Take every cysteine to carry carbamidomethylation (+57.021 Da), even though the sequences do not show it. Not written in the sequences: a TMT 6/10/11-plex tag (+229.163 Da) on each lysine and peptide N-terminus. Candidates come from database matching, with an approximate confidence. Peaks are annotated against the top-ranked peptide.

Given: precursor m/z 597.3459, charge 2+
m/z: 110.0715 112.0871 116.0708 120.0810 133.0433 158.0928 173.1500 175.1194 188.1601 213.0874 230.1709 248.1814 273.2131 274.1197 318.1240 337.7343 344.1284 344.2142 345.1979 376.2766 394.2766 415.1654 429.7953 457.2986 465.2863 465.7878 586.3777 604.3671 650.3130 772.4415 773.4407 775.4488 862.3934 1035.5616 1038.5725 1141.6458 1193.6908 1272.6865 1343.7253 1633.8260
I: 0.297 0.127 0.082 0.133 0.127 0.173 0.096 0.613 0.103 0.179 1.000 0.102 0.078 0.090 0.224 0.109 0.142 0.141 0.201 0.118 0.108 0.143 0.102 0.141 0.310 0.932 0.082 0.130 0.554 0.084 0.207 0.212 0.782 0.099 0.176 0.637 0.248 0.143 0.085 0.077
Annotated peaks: 175.1194: y1 | 344.2142: b1 | 457.2986: b2 | 604.3671: b3 | 158.0928: y1-NH3 | 1193.6908: p | 112.0871: immonium R-NH3 | 120.0810: immonium F | 230.1709: intact tag
Best hit: NLFLTNSR
Probability correct: 0.90
Modifications: only the fixed ones | Source protein: Chromatin-remodeling ATPase INO80 (INO80, Q9ULG1) | Residues: 301-308 | Taxon: Homo sapiens | Neutral mass: 1192.677 Da | Order not fixed by the main ion series: L4-S7

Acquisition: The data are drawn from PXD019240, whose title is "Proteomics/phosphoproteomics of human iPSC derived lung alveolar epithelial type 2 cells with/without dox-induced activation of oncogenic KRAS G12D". Sample origin: Homo sapiens. Experimental condition: strain: iPSC line with NKX2-1 GFP and SFTPC tdTomato reporters; material: iPSC-derived alveolar epithelial type 2 cells; genotype: doxycycline-inducible KRAS G12D in AAVS1; extract: whole proteome; tmt mix: doxycycline vs vehicle. The enzyme used for digestion was trypsin. Analysis was carried out on Q Exactive HF-X. Peaks come from MaxQuant's processed lists, in which most multiply charged fragments are given as 1+.